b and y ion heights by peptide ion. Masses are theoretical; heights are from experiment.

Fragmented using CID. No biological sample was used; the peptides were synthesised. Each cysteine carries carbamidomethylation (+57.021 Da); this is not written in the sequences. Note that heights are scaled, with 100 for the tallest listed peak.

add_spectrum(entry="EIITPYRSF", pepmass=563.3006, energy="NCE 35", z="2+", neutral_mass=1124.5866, peakList=[
    (166.086, 1, "y1"),
    (243.134, 10, "b2"),
    (253.118, 4, "y2"),
    (286.645, 1, "y4(2+)"),
    (335.171, 8, "y5(2+)"),
    (356.218, 8, "b3"),
    (385.695, 14, "y6(2+)"),
    (409.219, 3, "y3"),
    (437.245, 1, "b7(2+)"),
    (442.237, 5, "y7(2+)"),
    (457.266, 13, "b4"),
    (480.761, 6, "b8(2+)"),
    (554.318, 22, "b5"),
    (572.283, 2, "y4"),
    (669.336, 100, "y5"),
    (717.382, 1, "b6"),
    (770.383, 35, "y6"),
    (873.483, 3, "b7"),
    (883.467, 16, "y7"),
    (960.515, 2, "b8"),
    (996.551, 1, "y8")
])

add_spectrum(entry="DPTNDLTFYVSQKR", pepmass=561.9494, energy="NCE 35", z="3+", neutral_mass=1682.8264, peakList=[
    (175.119, 2, "y1"),
    (213.087, 16, "b2"),
    (216.140, 1, "y3(2+)"),
    (259.656, 6, "y4(2+)"),
    (303.214, 1, "y2"),
    (309.190, 1, "y5(2+)"),
    (314.135, 7, "b3"),
    (390.722, 6, "y6(2+)"),
    (428.178, 3, "b4"),
    (431.272, 3, "y3"),
    (464.256, 15, "y7(2+)"),
    (514.780, 33, "y8(2+)"),
    (518.305, 13, "y4"),
    (543.205, 17, "b5"),
    (571.322, 19, "y9(2+)"),
    (617.373, 5, "y5"),
    (628.835, 35, "y10(2+)"),
    (656.289, 2, "b6"),
    (685.857, 41, "y11(2+)"),
    (736.381, 100, "y12(2+)"),
    (755.365, 1, "b13(2+)"),
    (757.336, 2, "b7"),
    (780.436, 4, "y6"),
    (784.907, 4, "y13(2+)"),
    (904.405, 2, "b8"),
    (927.505, 1, "y7"),
    (1028.552, 1, "y8"),
    (1067.468, 1, "b9"),
    (1166.536, 1, "b10"),
    (1253.568, 1, "b11")
])

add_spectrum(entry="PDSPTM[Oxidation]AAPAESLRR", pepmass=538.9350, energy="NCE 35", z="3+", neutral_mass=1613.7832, peakList=[
    (166.114, 1, "y2(2+)"),
    (175.119, 1, "y1"),
    (213.087, 11, "b2"),
    (222.656, 1, "y3(2+)"),
    (266.172, 2, "y4(2+)"),
    (300.119, 9, "b3"),
    (330.693, 1, "y5(2+)"),
    (331.220, 1, "y2"),
    (366.212, 1, "y6(2+)"),
    (397.172, 1, "b4"),
    (414.738, 4, "y7(2+)"),
    (444.304, 1, "y3"),
    (450.257, 4, "y8(2+)"),
    (485.775, 7, "y9(2+)"),
    (498.219, 1, "b5"),
    (531.336, 1, "y4"),
    (559.293, 4, "y10(2+)"),
    (609.817, 8, "y11(2+)"),
    (645.255, 1, "b6"),
    (658.343, 56, "y12(2+)"),
    (701.859, 100, "y13(2+)"),
    (716.292, 1, "b7"),
    (720.843, 2, "b14(2+)"),
    (731.416, 1, "y6"),
    (759.372, 46, "y14(2+)"),
    (787.329, 1, "b8"),
    (828.469, 1, "y7"),
    (955.419, 1, "b10"),
    (1084.462, 1, "b11"),
    (1218.626, 1, "y11")
])

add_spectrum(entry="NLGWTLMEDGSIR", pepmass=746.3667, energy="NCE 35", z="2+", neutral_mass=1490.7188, peakList=[
    (228.134, 8, "b2"),
    (285.156, 12, "b3"),
    (288.203, 5, "y2"),
    (375.235, 8, "y3"),
    (404.187, 1, "y7(2+)"),
    (432.257, 13, "y4"),
    (471.235, 25, "b4"),
    (511.253, 3, "y9(2+)"),
    (547.283, 17, "y5"),
    (572.283, 15, "b5"),
    (604.292, 6, "y10(2+)"),
    (632.803, 7, "y11(2+)"),
    (676.326, 33, "y6"),
    (685.367, 19, "b6"),
    (689.345, 20, "y12(2+)"),
    (807.367, 67, "y7"),
    (816.407, 10, "b7"),
    (920.451, 42, "y8"),
    (945.450, 7, "b8"),
    (1021.498, 100, "y9"),
    (1060.477, 12, "b9"),
    (1117.498, 6, "b10"),
    (1204.530, 4, "b11"),
    (1207.578, 15, "y10"),
    (1264.599, 60, "y11"),
    (1317.614, 7, "b12"),
    (1377.683, 1, "y12")
])

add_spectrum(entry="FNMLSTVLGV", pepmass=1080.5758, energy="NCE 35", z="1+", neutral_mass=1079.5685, peakList=[
    (393.159, 5, "b3"),
    (488.308, 5, "y5"),
    (506.243, 2, "b4"),
    (575.340, 2, "y6"),
    (688.424, 4, "y7"),
    (694.323, 1, "b6"),
    (793.391, 22, "b7"),
    (819.464, 3, "y8"),
    (906.475, 24, "b8"),
    (933.507, 7, "y9"),
    (963.497, 100, "b9")
])